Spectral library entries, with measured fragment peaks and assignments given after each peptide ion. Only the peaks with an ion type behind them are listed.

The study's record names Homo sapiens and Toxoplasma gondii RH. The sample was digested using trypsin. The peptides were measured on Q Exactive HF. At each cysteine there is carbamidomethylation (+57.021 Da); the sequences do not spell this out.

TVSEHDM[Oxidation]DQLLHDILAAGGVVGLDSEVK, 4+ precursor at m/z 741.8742
110.072	11	imm. H
129.103	17	y1-H2O
173.129	18	a2
201.124	25	b2
229.119	14	internal-DI
246.182	24	y2
253.094	11	internal-HD
357.219	16	y3-H2O
431.177	26	internal-DSEV
462.258	92	y4
554.255	61	b5
577.285	90	y5
690.370	163	y6
711.821	45	b12++
747.390	999	y7
769.332	703	b13++
825.876	718	b14++
846.457	641	y8
882.416	883	b15++
917.937	861	b16++
953.468	277	b17++
1010.473	712	b19++
1172.483	101	b10
1285.576	116	b11
How sure: secure

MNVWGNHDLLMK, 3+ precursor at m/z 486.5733
104.053	64	imm. M
110.072	104	imm. H
129.103	131	y1-H2O
130.087	70	y1-NH3
147.113	125	y1
159.092	88	imm. W
246.092	150	b2
278.154	102	y2
310.177	47	y5++
391.239	42	y3
424.156	46	internal-GNHD
455.729	48	y8-NH3++
464.243	261	y8++
504.322	101	y4
548.766	270	y9-NH3++
557.280	459	y9++
582.270	66	b10-NH3++
606.818	89	y10++
619.351	103	y5
927.476	972	y8
1113.550	999	y9
How sure: secure

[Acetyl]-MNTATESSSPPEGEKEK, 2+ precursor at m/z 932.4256
129.103	31	y1-H2O
288.101	23	b2
361.154	11	a3
371.139	124	b3-H2O
389.150	58	b3
404.254	14	y3
442.176	143	b4-H2O
460.187	40	b4
510.220	33	internal-PPEGE
543.224	56	b5-H2O
561.230	42	b5
590.313	67	y5
638.312	69	internal-PPEGEK
672.268	61	b6-H2O
816.409	104	y7
895.463	65	y8-H2O
913.463	999	y8
1000.490	165	y9
1087.516	265	y10
1174.556	528	y11
1303.589	381	y12
1404.643	528	y13
1475.671	250	y14
How sure: probable

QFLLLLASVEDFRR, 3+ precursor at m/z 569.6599
120.081	40	imm. F
175.119	84	y1
199.181	80	internal-LL-CO
201.124	13	internal-VE-CO
227.176	107	internal-LL
229.119	11	internal-VE
233.165	22	internal-FL-CO
239.650	35	y3++
248.140	65	a2
258.123	73	b2-H2O
261.160	30	internal-FL
276.135	31	b2
298.215	22	internal-LLA
340.262	52	internal-LLL
371.210	68	b3-H2O
372.193	91	b3-NH3
389.216	25	b3
454.738	64	y7++
461.260	54	y3-NH3
478.288	128	y3
484.294	108	b4-H2O
490.252	301	y8++
546.793	643	y9++
563.657	162	precursor-H2O+++
593.320	103	y4
597.379	86	b5-H2O
603.335	898	y10++
659.878	716	y11++
705.337	142	y5-NH3
710.465	71	b6-H2O
716.419	999	y12++
789.953	209	y13++
804.397	181	y6-NH3
891.435	274	y7-NH3
908.462	94	y7
962.480	415	y8-NH3
979.504	178	y8
1075.565	215	y9-NH3
How sure: secure

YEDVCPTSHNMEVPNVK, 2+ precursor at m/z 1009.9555
129.103	14	y1-H2O
136.076	27	imm. Y
147.113	16	y1
212.104	70	internal-PN
246.182	35	y2
265.119	37	a2
293.114	69	b2
311.171	65	internal-VPN
326.137	11	internal-EDV-H2O
343.198	16	y3-NH3
344.146	12	internal-EDV
359.138	10	internal-CPT
360.226	23	y3
375.135	18	internal-DVC
408.141	362	b3
440.251	67	y4-NH3
457.278	554	y4
479.213	128	a4
507.209	70	b4
537.243	44	internal-PTSHN
556.348	97	y5
668.282	77	internal-PTSHNM
676.835	79	y12++
756.850	77	y13++
930.469	146	y8
1067.523	161	y9
1237.609	193	y11-H2O
1352.666	999	y12
1463.557	690	b12
1562.634	652	b13
How sure: secure

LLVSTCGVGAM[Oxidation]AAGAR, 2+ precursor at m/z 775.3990
175.119	40	y1
199.181	77	a2
227.176	113	b2
303.177	24	y3
317.128	23	internal-CGV
326.243	21	b3
374.214	14	y4
406.141	13	internal-STCG
445.253	31	y5
518.735	21	y11++
592.286	38	y6
656.349	318	b6-H2O
663.328	56	y7
720.346	403	y8
731.389	33	b7
755.414	102	y9-CH4SO
812.439	384	b8-H2O
819.418	101	y9
876.438	348	y10
887.455	99	b9
972.469	531	y11-CH4SO
1036.470	377	y11
1073.514	386	y12-CH4SO
1137.517	253	y12
1160.552	999	y13-CH4SO
1224.551	506	y13
1259.618	375	y14-CH4SO
1323.622	137	y14
How sure: secure